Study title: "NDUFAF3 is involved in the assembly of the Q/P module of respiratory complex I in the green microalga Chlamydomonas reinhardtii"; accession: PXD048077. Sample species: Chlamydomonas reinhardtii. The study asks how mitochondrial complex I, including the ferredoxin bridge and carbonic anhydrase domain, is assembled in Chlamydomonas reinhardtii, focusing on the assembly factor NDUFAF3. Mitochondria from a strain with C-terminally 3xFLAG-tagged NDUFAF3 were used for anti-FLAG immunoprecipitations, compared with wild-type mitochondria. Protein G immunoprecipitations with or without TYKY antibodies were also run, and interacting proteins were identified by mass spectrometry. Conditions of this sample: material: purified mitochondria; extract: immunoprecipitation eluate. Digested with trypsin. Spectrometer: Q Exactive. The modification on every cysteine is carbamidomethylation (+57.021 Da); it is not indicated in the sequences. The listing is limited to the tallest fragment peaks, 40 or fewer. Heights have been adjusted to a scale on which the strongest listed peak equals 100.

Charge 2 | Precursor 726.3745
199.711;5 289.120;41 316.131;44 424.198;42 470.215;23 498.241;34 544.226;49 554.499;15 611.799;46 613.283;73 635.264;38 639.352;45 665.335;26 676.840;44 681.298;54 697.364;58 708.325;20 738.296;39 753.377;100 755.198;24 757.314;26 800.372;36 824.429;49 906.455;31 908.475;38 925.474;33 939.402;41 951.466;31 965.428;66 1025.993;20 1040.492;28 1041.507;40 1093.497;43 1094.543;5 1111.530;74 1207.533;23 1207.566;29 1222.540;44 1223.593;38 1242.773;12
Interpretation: VLQADTAGGHAFHK - high
Mods: none
Monoisotopic mass: 1450.7317 Da
Mass error: +1.9 ppm
Bonds covered: 6 of 13
Protein match: Succinate dehydrogenase [ubiquinone] cytochrome b small subunit (A0A1Q2XCW7)
Taxon: Chlamydomonas reinhardtii
Neutral mass: 1450.734 Da
Order not shown by the fragments: L2-Q3, G8-K14
Assignments: y7 (753.377), y11 (1111.530), y8 (824.429), y13^2+ (676.840), y9 (925.474), y10 (1040.492)